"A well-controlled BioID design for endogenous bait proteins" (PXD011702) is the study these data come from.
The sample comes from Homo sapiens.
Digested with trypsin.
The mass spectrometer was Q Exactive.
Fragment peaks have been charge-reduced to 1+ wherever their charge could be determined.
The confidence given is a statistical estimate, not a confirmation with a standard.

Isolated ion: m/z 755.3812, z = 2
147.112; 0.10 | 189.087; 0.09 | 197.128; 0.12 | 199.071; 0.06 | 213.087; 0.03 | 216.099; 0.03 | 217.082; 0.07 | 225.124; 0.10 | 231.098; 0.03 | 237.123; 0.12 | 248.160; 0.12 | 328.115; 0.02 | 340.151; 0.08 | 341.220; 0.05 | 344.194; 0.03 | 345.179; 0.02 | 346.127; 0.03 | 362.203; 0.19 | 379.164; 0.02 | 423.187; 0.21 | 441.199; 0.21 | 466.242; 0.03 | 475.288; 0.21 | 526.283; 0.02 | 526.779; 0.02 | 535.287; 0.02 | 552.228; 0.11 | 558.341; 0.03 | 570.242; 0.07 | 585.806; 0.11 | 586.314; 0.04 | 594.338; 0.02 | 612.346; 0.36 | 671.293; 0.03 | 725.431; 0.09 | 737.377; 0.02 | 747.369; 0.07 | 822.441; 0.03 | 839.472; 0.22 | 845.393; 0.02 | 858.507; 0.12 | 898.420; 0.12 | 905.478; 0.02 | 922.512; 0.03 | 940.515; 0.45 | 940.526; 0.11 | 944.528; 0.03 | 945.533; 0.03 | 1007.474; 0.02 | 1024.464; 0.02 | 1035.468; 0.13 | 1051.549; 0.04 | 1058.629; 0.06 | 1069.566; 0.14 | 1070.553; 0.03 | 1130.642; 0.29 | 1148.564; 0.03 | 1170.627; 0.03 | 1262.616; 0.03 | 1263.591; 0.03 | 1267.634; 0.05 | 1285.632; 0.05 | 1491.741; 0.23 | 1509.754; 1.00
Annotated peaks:
147.112  y1
189.087  int(DT-CO)
197.128  a2
199.071  int(DT-H2O)
213.087  int(TE-H2O)
216.099  int(TN)
217.082  int(DT)
225.124  b2
231.098  int(TE)
248.160  y2
328.115  int(DTE-H2O)
340.151  b3
344.194  y3-H2O
345.179  y3-NH3
346.127  int(DTE)
362.203  y3
423.187  b4-H2O
441.199  b4
466.242  int(TNLH)
475.288  y4
526.283  y9-H2O++
526.779  y9-NH3++
535.287  y9++
552.228  b5-H2O
570.242  b5
585.806  y10++
594.338  y5-H2O
612.346  y5
671.293  b6
725.431  y6
822.441  y7-NH3
839.472  y7
898.420  b8
922.512  y8-H2O
940.526  y8
1035.468  b9
1051.549  y9-H2O
1069.566  y9
1148.564  b10
1170.627  y10
1262.616  b11
1267.634  y11-H2O
1285.632  y11
1509.754  precursor
Peptide call: (-17.03)-QLDTETNLHLNTK
Posterior probability: 0.99
Precursor mass error: +0.5 ppm | Matched intensity: 73% | Bond coverage: 11 of 12 | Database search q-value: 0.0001 | Source protein: Nucleoprotein TPR (TPR, P12270) | Location: 879-891 | Taxon: Homo sapiens | Neutral mass: 1508.748 Da | Stretches of unproven order: Q1-L2